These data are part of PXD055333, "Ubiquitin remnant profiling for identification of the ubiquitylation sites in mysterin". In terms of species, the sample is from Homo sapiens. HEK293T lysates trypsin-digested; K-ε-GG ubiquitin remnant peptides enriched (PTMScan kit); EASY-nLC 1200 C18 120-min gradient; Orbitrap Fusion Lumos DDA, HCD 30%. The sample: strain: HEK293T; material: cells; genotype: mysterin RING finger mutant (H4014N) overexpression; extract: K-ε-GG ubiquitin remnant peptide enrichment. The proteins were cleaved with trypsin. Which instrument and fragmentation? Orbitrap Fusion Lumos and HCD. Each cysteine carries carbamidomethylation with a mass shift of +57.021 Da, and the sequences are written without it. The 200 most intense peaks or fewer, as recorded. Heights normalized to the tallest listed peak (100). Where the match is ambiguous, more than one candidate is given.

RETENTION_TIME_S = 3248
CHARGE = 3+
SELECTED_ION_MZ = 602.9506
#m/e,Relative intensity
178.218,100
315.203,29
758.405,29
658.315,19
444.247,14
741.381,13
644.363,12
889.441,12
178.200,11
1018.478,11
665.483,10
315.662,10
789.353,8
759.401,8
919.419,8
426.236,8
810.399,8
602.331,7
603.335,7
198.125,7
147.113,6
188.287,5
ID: SGK(gg)DGVMEMNSIEPAK
Match confidence: 0.99
Also possible: none found
Molecular formula: C73H123N21O28S2 | Calculated monoisotopic mass: 1805.8288 Da | Precursor mass error: +0.7 ppm | Matched intensity: 47% | Protein: Solute carrier family 2, facilitated glucose transporter member 3 (SLC2A3, P11169) | Taxon: Homo sapiens | Observed mass: 1805.830 Da
Assigned peaks: 147.113 [y1], 315.203 [y3], 426.236 [y4-H2O], 444.247 [y4], 644.363 [y6], 658.315 [b6], 741.381 [y7-NH3], 758.405 [y7], 789.353 [b7], 889.441 [y8], 1018.478 [y9]